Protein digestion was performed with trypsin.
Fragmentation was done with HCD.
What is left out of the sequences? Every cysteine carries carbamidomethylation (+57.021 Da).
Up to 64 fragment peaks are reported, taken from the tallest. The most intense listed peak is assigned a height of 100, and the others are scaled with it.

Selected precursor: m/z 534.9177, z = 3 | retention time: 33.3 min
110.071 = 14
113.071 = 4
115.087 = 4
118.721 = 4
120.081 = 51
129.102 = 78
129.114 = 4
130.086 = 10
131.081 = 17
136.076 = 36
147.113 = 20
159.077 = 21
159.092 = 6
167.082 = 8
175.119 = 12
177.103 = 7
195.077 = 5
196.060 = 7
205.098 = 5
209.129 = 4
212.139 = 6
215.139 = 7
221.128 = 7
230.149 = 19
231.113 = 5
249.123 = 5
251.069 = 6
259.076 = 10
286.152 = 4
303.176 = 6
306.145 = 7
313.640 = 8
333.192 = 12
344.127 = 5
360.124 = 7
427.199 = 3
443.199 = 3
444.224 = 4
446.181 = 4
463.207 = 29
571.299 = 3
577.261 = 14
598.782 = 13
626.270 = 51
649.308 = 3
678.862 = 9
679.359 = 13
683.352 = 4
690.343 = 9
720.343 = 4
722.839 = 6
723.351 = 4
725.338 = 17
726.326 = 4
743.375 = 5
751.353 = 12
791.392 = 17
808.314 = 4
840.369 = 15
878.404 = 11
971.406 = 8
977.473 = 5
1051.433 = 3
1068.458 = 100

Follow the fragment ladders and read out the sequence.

With a charge of 3+, the precursor at m/z 534.9177 amounts to 1601.731 Da as a neutral molecule.

y-ion series, C-terminus onward, starting at 19.018 (water plus a proton):
y1 175.119: +156.101 = R
y2 303.176: +128.057 = Q
y3 463.207: +160.031 = C(+57.02)
y4 626.270: +163.063 = Y
y5 725.338: +99.068 = V
y6 840.369: +115.031 = D
y7 971.406: +131.037 = M
y8 1068.458: +97.052 = P
Last y ion to whole peptide (MH+): 534.28 = a stretch of undetermined residues

Reading from the N-terminal end, the b series starts at a proton (1.007):
b2 159.077: +158.070 = a gap that fits A + S, or G + T (order open)
b3 306.145: +147.068 = F
b ion 878.404: +572.259 = a stretch of undetermined residues
b ion 977.473: +99.069 = V

Between the cleavages of b 306.145 and y 1068.458, by the precursor mass: 229.14 = a gap that fits K + T (order open)

From these steps alone: (158.070 Da)F(229.14 Da)PMDVYCQR.

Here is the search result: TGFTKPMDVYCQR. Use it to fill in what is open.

158.070 = TG (calculated 158.069)
229.14 = TK (calculated 229.143)
The whole peptide comes to 1601.733 Da, against 1601.731 measured.

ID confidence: firm
Matched peaks: immonium F = 120.081, immonium R = 129.114, a2 = 131.081, immonium Y = 136.076, b2 = 159.077, y1 = 175.119, int(GF-CO) = 177.103, int(GF) = 205.098, int(TK-H2O) = 212.139, int(FT-CO) = 221.128, int(TK) = 230.149, int(FT-H2O) = 231.113, int(FT) = 249.123, y2-NH3 = 286.152, y2 = 303.176, b3 = 306.145, y4++ = 313.640, int(PMD) = 344.127, int(PMDV) = 443.199, y3-NH3 = 446.181, y3 = 463.207, y9++ = 598.782, y4 = 626.270, y10++ = 649.308, y11++ = 722.839, y5 = 725.338, y12++ = 751.353, y6 = 840.369, b8 = 878.404, y7 = 971.406, b9 = 977.473, y8-NH3 = 1051.433, y8 = 1068.458